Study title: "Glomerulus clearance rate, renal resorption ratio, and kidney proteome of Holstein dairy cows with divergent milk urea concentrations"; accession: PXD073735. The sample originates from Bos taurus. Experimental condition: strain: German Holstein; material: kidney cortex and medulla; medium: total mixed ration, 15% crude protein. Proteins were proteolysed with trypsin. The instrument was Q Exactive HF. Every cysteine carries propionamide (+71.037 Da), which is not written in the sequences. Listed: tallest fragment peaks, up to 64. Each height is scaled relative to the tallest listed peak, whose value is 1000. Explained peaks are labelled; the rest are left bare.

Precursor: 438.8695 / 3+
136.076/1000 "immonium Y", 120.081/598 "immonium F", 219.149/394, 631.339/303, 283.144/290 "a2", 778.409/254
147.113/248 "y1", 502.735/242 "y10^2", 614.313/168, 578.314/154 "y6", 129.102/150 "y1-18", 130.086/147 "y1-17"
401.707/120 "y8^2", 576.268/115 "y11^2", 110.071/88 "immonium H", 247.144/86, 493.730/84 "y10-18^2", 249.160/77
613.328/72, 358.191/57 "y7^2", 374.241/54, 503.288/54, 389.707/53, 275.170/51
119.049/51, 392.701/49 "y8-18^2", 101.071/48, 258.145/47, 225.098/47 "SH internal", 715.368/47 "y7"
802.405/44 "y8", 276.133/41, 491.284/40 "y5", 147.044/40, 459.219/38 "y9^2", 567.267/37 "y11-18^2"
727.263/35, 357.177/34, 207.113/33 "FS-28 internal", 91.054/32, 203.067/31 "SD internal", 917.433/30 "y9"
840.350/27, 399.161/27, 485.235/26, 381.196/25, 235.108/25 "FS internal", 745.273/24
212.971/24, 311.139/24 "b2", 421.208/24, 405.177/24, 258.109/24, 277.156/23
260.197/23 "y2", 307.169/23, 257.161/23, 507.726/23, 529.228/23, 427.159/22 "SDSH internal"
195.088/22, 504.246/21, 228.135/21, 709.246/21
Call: YFSDSHSGSSIK (0.99)
Chemical formula: C57H83N15O21
Mass error: -1.6 ppm
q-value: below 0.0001
Protein: Cathepsin O (CTSO, A0AAA9S7I8)
Protein positions: 198-209
Neutral mass: 1313.587 Da